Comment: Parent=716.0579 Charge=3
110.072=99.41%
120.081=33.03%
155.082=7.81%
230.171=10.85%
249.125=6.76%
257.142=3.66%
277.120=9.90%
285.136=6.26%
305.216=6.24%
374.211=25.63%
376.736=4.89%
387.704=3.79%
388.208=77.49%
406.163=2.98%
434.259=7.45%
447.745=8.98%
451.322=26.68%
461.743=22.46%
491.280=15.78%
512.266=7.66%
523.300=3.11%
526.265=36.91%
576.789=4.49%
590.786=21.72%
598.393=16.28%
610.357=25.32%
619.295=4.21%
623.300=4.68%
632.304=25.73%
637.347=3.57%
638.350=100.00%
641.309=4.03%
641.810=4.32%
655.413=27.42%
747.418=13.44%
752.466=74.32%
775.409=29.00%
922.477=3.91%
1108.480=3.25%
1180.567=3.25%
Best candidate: [TMTpro]-EGFHFEETLPGFK[TMTpro]
Match confidence: very high, 99%
Mods: a TMTpro tag on the N-terminus and a TMTpro tag on K13
Formula: C89[13C]14H150N18[15N]4O27
Calculated monoisotopic mass: 2145.1392 Da
Error: +5.9 ppm
Backbone bonds with an ion: 12 of 12
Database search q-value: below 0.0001
Precursor neutral mass: 2145.152 Da
Order taken from the database: none
Explained peaks: 110.072 = H immonium | 120.081 = F immonium | 155.082 = int PG | 249.125 = int FE-CO | 257.142 = int FH-CO | 277.120 = int FE | 285.136 = int FH | 305.216 = tag ion | 376.736 = y4 2+ | 388.208 = b4 2+ | 406.163 = int FEE | 434.259 = b1 | 451.322 = y1 | 461.743 = b5 2+ | 491.280 = b2 | 526.265 = b6 2+ | 590.786 = b7 2+ | 598.393 = y2 | 610.357 = a3 | 632.304 = b8-H2O 2+ | 638.350 = b3 | 641.309 = b8 2+ | 641.810 = b8 2+ M+1 | 655.413 = y3 | 747.418 = a4 | 752.466 = y4 | 775.409 = b4 | 922.477 = b5 | 1180.567 = b7

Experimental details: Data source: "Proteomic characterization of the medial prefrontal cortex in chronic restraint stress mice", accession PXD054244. Taxon: Mus musculus. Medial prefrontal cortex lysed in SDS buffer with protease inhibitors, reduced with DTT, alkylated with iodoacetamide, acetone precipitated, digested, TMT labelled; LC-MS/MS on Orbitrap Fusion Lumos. The sample: material: medial prefrontal cortex. Digestion: trypsin. The spectra were recorded on Orbitrap Fusion Lumos.